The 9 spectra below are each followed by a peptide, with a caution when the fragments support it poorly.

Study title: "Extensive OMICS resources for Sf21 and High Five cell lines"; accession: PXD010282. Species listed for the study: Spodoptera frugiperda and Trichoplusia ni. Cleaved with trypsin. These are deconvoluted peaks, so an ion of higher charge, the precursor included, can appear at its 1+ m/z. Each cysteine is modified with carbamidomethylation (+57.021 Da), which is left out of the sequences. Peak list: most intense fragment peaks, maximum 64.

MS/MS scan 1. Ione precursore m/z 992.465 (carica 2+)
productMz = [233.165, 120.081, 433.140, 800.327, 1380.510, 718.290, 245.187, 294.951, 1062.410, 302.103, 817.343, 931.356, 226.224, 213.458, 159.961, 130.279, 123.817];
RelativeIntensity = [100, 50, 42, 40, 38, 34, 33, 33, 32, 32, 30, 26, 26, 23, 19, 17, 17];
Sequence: MTQDNQVMMADDIVFLI
Probability correct: 0.90
Also possible: none
Modified residues: none | Formula: C85H138N20O28S3 | Intensity explained: 55% | Neutral mass: 1982.915 Da
Assignments: F immonium at 120.081, internal-MADD at 433.140, b7-NH3 at 800.327, b12 at 1380.510, b6 at 718.290, y2 at 245.187, b9-NH3 at 1062.410, b7 at 817.343, b8-NH3 at 931.356

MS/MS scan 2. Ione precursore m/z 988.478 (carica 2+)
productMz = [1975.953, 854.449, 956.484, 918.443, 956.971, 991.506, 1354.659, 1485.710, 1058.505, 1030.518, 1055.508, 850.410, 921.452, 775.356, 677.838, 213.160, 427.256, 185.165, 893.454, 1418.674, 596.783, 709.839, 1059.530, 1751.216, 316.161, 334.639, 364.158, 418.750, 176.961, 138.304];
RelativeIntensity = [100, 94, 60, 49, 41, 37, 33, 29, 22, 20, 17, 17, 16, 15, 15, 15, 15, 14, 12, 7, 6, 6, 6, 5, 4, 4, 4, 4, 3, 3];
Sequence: LVVDMPEHHPGNLGGTM(ox)R
Probability correct: 0.90
Also possible: none
Modified residues: oxidation on M17 | Formula: C83H134N26O26S2 | Intensity explained: 87% | Protein match: CTP synthase (LOC113507725, A0A7E5X1B5) | Neutral mass: 1974.941 Da
Assignments: precursor at 1975.953, y9-CH4SO at 854.449, precursor-CH4SO²⁺ at 956.484, y9 at 918.443, y10-CH4SO at 991.506, y13-CH4SO at 1354.659, y14-CH4SO at 1485.710, b9 at 1058.505, a9 at 1030.518, y10 at 1055.508, b8 at 921.452, y14²⁺ at 775.356, y13-CH4SO²⁺ at 677.838, b2 at 213.160, b4 at 427.256, a2 at 185.165, a8 at 893.454, y13 at 1418.674, y11²⁺ at 596.783, y13²⁺ at 709.839

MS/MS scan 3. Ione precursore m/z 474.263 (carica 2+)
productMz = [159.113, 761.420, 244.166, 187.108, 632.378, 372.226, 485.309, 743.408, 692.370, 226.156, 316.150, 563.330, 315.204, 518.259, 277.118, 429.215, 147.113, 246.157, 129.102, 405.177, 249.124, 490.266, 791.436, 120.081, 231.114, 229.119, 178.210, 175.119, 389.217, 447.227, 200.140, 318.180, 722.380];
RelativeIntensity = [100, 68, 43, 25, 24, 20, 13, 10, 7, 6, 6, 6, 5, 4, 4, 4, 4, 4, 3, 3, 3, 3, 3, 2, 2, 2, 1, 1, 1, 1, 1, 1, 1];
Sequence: SVEFIGAPK
Probability correct: 0.90
Also possible: SVEFLGAPK (0.05)
The I/L forms fit the peaks equally well.
Modified residues: none | Formula: C44H70N10O13 | Intensity explained: 89% | Neutral mass: 946.511 Da
Assignments (first sequence): a2 at 159.113, y7 at 761.420, y2 at 244.166, b2 at 187.108, y6 at 632.378, y4 at 372.226, y5 at 485.309, y7-H2O at 743.408, y2-H2O at 226.156, b3 at 316.150, y3 at 315.204, internal-EF at 277.118, y1 at 147.113, y1-H2O at 129.102, internal-EF-CO at 249.124, F immonium at 120.081, internal-VE at 229.119, internal-FIGA at 389.217, internal-EFIG at 447.227, internal-FIG at 318.180

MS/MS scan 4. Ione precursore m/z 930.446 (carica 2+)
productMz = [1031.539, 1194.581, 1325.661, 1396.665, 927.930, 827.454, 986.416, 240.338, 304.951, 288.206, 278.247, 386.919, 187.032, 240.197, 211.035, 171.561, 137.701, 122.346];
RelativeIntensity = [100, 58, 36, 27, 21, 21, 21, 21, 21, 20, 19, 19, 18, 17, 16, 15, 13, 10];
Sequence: QAYTAMYGTLLEDDLR
Probability correct: 0.90
Also possible: none
Modified residues: none | Formula: C81H126N20O28S | Intensity explained: 51% | Protein match: Annexin (LOC113504468, A0A7E5WPC2) | Neutral mass: 1858.877 Da
Assignments: y9 at 1031.539, y10 at 1194.581, y11 at 1325.661, y12 at 1396.665, y2 at 288.206

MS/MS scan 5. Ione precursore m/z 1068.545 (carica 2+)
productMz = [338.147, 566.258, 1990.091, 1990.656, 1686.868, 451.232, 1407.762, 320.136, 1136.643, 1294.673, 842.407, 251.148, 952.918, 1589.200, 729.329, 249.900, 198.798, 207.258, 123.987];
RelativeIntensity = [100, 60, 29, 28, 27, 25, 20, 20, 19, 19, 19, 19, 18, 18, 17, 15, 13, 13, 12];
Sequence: AEHLDYLGTSFGLTEELLK
Probability correct: 0.90
Also possible: none
Modified residues: none | Formula: C97H150N22O32 | Intensity explained: 57% | Neutral mass: 2135.075 Da
Assignments: b3 at 338.147, b5 at 566.258, b4 at 451.232, y13 at 1407.762, b3-H2O at 320.136, y12 at 1294.673, b7 at 842.407, b6 at 729.329

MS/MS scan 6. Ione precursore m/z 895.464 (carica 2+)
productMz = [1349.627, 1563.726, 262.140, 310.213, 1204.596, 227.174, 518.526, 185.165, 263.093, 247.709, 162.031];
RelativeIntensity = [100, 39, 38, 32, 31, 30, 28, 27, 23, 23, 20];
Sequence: ILTLAEKDDWTELDK
Probability correct: 0.60
Also possible: other (0.40)
Neutral mass: 1788.913 Da
Assignments: y11 at 1349.627, y13 at 1563.726, y2 at 262.140, b3-H2O at 310.213, b2 at 227.174

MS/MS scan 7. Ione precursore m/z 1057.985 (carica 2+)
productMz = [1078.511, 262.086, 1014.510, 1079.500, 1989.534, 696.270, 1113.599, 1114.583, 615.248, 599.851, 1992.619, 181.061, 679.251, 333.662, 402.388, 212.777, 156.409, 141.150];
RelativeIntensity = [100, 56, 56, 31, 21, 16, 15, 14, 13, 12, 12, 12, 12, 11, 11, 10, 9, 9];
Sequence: NM(ox)FTDAIEVPDM(ox)QELTTK
Probability correct: 0.60
Also possible: other (0.40)
Neutral mass: 2113.955 Da
Assignments: y9 at 1078.511, b2 at 262.086, y9-CH4SO at 1014.510, b6 at 696.270, b6-NH3 at 679.251

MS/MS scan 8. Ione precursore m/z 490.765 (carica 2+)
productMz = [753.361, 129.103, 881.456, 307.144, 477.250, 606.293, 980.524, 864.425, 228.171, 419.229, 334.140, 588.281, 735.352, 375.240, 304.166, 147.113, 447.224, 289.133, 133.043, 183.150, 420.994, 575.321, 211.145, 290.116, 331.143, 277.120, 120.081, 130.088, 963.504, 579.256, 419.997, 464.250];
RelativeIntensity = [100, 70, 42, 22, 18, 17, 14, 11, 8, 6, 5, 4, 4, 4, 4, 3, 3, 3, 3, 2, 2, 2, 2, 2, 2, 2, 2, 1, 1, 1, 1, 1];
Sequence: VKFEGLCK
Probability correct: 0.99
Also possible: none
Modified residues: only the fixed ones | Formula: C44H73N11O12S | Intensity explained: 94% | Neutral mass: 979.515 Da
Assignments: y6 at 753.361, y1-H2O at 129.103, y7 at 881.456, y2 at 307.144, y4 at 477.250, y5 at 606.293, precursor at 980.524, y7-NH3 at 864.425, b2 at 228.171, internal-FEG at 334.140, y5-H2O at 588.281, y6-H2O at 735.352, b3 at 375.240, y1 at 147.113, internal-FEGL at 447.224, y2-H2O at 289.133, C(cam) immonium at 133.043, b2-NH3 at 211.145, y2-NH3 at 290.116, internal-GLC at 331.143, internal-FE at 277.120, F immonium at 120.081, y1-NH3 at 130.088

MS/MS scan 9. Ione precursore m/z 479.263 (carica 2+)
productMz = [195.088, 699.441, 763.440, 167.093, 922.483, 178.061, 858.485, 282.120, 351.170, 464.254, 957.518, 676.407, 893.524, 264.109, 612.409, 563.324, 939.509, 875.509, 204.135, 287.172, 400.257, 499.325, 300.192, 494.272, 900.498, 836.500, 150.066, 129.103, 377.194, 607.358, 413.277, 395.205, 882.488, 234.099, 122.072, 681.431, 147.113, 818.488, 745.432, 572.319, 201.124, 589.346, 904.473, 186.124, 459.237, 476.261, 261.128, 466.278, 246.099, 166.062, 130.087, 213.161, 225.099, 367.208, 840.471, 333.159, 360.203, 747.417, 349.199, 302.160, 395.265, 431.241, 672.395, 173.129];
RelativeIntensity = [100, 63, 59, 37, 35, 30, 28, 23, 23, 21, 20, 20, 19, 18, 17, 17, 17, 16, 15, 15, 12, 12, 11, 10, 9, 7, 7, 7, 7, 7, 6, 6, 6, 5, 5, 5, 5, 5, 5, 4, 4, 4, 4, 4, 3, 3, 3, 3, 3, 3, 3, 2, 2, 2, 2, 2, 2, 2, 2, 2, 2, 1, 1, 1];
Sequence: GHSIVLM(ox)GK
Probability correct: 0.99
Also possible: none
Modified residues: oxidation on M7 | Formula: C41H72N12O12S | Intensity explained: 75% | Neutral mass: 956.511 Da
Assignments: b2 at 195.088, y7-CH4SO at 699.441, y7 at 763.440, a2 at 167.093, b3 at 282.120, y3 at 351.170, y4 at 464.254, precursor at 957.518, y6 at 676.407, b3-H2O at 264.109, y6-CH4SO at 612.409, y5 at 563.324, y2 at 204.135, y3-CH4SO at 287.172, y4-CH4SO at 400.257, y5-CH4SO at 499.325, internal-SIV at 300.192, b5 at 494.272, y8 at 900.498, y8-CH4SO at 836.500, y1-H2O at 129.103, b4-H2O at 377.194, b6 at 607.358, internal-SIVL at 413.277, b4 at 395.205, y8-H2O at 882.488, y1 at 147.113, y7-H2O at 745.432, internal-SI at 201.124, b6-H2O at 589.346, y2-H2O at 186.124, b5-H2O at 476.261, internal-LM(ox) at 261.128, a5 at 466.278, y1-NH3 at 130.087, internal-IV at 213.161, internal-HS at 225.099, a4 at 367.208, y3-H2O at 333.159, b8-CH4SO at 747.417, internal-SI-CO at 173.129